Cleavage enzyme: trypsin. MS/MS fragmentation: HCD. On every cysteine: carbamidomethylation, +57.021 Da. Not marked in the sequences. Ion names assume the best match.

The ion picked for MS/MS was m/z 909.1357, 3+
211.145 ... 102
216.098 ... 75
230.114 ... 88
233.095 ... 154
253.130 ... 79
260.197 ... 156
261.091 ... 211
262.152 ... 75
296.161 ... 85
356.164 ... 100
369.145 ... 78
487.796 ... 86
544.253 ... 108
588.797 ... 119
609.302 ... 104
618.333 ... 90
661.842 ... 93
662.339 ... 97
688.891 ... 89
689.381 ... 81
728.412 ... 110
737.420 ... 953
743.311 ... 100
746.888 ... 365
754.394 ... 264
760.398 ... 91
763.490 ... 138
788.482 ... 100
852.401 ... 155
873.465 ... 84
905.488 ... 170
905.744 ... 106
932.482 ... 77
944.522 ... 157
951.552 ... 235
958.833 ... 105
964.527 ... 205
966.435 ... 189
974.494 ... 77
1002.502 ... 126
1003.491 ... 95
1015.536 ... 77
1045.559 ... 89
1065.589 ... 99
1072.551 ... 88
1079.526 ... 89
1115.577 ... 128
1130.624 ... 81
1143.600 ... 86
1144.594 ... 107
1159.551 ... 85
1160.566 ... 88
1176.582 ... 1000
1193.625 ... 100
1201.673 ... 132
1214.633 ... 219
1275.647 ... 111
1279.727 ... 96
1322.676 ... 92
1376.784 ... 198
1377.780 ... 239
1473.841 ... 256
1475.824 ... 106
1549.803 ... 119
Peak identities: 262.152 y2, 544.253 b5, 588.797 y10(2+), 609.302 y5, 661.842 b12(2+), 662.339 b12(2+)+i, 754.394 b7, 852.401 y7, 964.527 b9, 966.435 y8, 1079.526 y9, 1159.551 y10-NH3, 1176.582 y10, 1193.625 b11, 1275.647 y11, 1322.676 b12, 1549.803 b14
Matches:
1) VSYGHPLPITQEQVPLNGWAFESR [very strong, 99%]
Modifications: none
Molecular formula: C125H185N33O36
Precursor error: +7.1 ppm
Order taken from the database: V1-H5, P6-L7, P8-I9, T10-Q11, G18-W19, A20-E22, S23-R24